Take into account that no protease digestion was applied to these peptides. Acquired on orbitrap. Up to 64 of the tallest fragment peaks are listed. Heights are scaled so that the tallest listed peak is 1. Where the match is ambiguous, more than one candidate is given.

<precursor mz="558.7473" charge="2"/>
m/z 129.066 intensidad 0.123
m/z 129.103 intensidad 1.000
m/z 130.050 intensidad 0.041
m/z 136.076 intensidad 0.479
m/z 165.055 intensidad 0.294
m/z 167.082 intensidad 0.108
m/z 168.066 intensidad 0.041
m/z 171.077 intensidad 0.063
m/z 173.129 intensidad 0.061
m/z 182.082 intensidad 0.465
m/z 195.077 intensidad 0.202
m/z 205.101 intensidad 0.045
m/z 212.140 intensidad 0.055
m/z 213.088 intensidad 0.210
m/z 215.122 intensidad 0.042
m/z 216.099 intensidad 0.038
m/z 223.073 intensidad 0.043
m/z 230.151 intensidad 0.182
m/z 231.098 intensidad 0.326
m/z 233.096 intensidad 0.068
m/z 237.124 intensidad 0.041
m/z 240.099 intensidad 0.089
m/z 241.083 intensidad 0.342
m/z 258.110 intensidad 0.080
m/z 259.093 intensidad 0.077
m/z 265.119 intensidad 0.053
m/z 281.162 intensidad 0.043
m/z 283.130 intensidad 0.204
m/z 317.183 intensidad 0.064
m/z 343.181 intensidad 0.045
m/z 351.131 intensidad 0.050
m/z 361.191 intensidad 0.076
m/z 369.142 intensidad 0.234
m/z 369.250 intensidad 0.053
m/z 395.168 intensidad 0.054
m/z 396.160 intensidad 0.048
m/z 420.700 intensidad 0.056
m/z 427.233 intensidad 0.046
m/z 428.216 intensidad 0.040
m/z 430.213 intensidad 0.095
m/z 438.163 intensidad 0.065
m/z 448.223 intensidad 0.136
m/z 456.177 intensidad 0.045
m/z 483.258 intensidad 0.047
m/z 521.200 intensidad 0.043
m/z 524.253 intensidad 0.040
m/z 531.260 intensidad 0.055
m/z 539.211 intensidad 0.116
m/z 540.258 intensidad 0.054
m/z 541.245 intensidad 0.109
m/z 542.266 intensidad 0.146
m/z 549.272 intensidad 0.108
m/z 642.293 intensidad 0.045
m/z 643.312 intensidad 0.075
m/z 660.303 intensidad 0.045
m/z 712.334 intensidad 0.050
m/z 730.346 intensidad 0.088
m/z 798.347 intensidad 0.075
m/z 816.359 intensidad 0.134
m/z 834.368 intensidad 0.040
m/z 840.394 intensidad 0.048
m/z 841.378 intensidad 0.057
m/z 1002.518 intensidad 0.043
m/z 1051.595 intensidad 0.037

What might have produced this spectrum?
EEQSTKMTY, probability 99%

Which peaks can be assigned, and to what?
182.082 -> y1; 283.130 -> y2; 542.266 -> y4; 643.312 -> y5; 730.346 -> y6; 259.093 -> b2; 834.368 -> b7; 265.119 -> y2-18; 396.160 -> y3-18; 524.253 -> y4-18; 712.334 -> y6-18; 840.394 -> y7-18; 841.378 -> y7-17; 420.700 -> y7-18^2; 241.083 -> b2-18; 369.142 -> b3-18; 456.177 -> b4-18; 816.359 -> b7-18; 231.098 -> a2; 205.101 -> int. MT-28; 212.140 -> int. TK-18; 216.099 -> int. QS; 230.151 -> int. TK; 233.096 -> int. MT; 240.099 -> int. EQ-18; 258.110 -> int. EQ; 317.183 -> int. STK; 343.181 -> int. TKM-18; 361.191 -> int. TKM; 448.223 -> int. STKM; 136.076 -> immonium Y